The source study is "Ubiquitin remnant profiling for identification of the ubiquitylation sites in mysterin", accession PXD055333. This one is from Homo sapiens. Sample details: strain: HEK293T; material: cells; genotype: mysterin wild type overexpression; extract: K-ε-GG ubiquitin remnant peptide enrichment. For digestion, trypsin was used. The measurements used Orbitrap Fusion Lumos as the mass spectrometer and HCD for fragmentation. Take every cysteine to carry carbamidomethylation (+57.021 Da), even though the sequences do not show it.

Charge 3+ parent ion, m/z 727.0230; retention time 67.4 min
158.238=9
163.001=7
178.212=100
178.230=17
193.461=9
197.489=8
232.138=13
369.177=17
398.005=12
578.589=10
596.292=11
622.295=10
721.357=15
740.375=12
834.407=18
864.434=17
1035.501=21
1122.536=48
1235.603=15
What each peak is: {"y2 +GR": 232.138, "y5 +NFE": 622.295, "y6 +K[+114.0429]": 864.434, "y8 +GN": 1035.501, "y9 +S": 1122.536, "y10 +L": 1235.603, "b6-H2O": 596.292, "precursor-NH3+++": 721.357}
Rank 1: QGDLVTCGILSGNK[+114.0429]NFEGR
How sure: 90%
Mods: a diglycine remnant of ubiquitin on K14; Elemental formula: C90H147N29O32S; Monoisotopic mass: 2178.0488 Da; Precursor mass error: -0.7 ppm; Explained intensity: 41%; Bonds covered: 6 of 18; Taxon: Homo sapiens; Precursor neutral mass: 2178.047 Da